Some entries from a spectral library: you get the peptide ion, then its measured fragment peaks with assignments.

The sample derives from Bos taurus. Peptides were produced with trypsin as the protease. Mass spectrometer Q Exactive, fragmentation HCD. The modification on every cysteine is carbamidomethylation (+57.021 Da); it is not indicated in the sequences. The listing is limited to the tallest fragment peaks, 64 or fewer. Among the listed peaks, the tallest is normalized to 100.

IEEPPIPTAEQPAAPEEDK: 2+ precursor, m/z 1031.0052
<peaks>
147.113  5 "y1"
175.120  3
183.149  7
212.140  3
243.133  8 "b2"
272.172  2
280.203  5
303.972  5
308.198  15 "int(PPI)"
356.145  3 "int(EEP)"
437.182  3
469.232  3 "b4"
527.248  4 "int(PTAEQ)"
565.244  7
566.272  3
593.188  4
617.278  26 "y5"
651.371  4 "a6"
664.310  4
679.367  21 "b6"
686.210  4
688.314  4 "y6"
689.670  3
691.824  5 "y13(2+)"
704.219  9
721.244  8
729.359  2
766.371  3
799.298  3
816.314  3
817.299  7
827.373  7
834.315  6
845.422  100 "y16(2+)"
856.406  15 "y8"
916.381  3
933.398  6
942.395  7
965.432  6
966.416  2
981.746  5
982.090  3
987.431  2
1024.447  12
1024.786  8
1025.104  6
1064.500  5
1073.561  4
1128.501  25
1163.582  8
1164.566  4
1184.535  3 "y11"
1205.610  3 "b11"
1227.569  32
1276.643  4
1340.653  11
1364.636  3 "y13-H2O"
1382.647  52 "y13"
1444.733  3 "b14"
1468.714  3
1472.141  3
1472.589  3
1592.775  8 "y15"
1689.829  4 "y16"
</peaks>
How sure: 99%